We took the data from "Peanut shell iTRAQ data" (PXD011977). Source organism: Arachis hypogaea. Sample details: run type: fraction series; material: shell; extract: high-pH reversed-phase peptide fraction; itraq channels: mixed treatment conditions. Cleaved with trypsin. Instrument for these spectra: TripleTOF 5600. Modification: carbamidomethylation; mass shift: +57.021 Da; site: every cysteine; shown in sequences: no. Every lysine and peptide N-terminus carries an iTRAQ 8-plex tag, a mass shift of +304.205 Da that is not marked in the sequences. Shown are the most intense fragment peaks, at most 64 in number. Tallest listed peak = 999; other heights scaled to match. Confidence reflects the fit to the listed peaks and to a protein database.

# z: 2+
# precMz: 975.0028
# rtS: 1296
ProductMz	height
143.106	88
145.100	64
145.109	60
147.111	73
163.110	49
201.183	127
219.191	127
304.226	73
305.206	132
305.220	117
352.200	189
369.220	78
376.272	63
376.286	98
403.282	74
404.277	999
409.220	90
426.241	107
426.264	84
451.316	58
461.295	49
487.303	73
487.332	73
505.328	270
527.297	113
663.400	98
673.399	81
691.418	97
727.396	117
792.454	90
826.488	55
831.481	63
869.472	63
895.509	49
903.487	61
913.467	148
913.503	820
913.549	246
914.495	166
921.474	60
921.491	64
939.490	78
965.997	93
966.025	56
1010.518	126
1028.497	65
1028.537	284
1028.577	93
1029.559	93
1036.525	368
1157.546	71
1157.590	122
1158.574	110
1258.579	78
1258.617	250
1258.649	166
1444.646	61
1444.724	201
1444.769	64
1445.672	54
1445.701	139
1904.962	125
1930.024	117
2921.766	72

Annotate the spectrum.
- 369.220: y3
- 426.241: y4
- 527.297: y5
- 727.396: y7
- 826.488: y8
- 913.503: y9
- 1028.537: y10
- 1157.590: y11
- 1258.617: y12
- 1444.724: y13
- 404.277: b1
- 505.328: b2
- 691.418: b3
- 792.454: b4
- 921.491: b5
- 1036.525: b6
- 352.200: y3-NH3
- 409.220: y4-NH3
- 895.509: y9-H2O
- 1010.518: y10-H2O
- 487.332: b2-H2O
- 673.399: b3-H2O
- 903.487: b5-H2O
- 376.286: a1
- 663.400: a3
- 966.025: prec-H2O^2
- 305.206: tag ion
- 914.495: y9 M+1
- 1158.574: y11 M+1

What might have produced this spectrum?
VTWTEN[+0.9840]SVTVTGPPR 99%

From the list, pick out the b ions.
b1, b2, b3, b4, b5 and b6.